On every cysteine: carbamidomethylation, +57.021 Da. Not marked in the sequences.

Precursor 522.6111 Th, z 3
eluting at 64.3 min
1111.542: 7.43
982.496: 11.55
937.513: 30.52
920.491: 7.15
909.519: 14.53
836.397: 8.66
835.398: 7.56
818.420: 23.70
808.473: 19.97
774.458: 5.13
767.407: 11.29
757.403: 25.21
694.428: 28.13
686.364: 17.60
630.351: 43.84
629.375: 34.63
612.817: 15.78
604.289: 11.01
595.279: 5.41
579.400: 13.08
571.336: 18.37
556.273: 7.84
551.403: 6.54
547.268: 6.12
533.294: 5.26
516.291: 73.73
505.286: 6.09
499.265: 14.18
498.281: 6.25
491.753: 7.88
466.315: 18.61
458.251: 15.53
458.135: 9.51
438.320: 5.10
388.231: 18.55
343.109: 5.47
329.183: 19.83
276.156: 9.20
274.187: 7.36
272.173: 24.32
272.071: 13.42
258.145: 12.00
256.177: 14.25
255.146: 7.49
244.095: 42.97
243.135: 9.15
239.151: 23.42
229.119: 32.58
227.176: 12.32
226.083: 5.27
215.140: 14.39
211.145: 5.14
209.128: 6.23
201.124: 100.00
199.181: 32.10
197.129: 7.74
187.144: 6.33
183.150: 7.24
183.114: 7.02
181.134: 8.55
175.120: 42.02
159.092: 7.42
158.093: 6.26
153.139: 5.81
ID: DLILESQHPSGLEK
Match confidence: 99%
Alternatives: n/a
Mods: none
Precursor mass error: +1.1 ppm
Matched intensity: 26%
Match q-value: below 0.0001
Protein match: KETTIN (Bmkettin, Q8T103)
Protein positions: 1408-1421
Taxon: Bombyx mori
Neutral mass: 1564.811 Da
Peak labels: a2 201.124 | b2 229.119 | y2-H2O 258.145 | y2 276.156 | y9++ 491.753 | y5 533.294 | y10-H2O++ 547.268 | y10++ 556.273 | y11++ 612.817 | y6 630.351 | y7 767.407 | y9 982.496 | y10 1111.542
Likely co-fragmented peptide: VRPLLDNEIQNVR (3+), giving y1 175.120 | b2 256.177 | y2 274.187 | y3 388.231 | b4 466.315 | y4 516.291 | b5 579.400 | y5 629.375 | b6 694.428 | b7 808.473 | b8 937.513

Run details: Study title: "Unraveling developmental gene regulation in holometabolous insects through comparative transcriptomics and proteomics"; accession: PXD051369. The biological source of the sample is Bombyx mori. The digesting enzyme was trypsin. The spectra come from Orbitrap Exploris 480, and fragmentation was by HCD.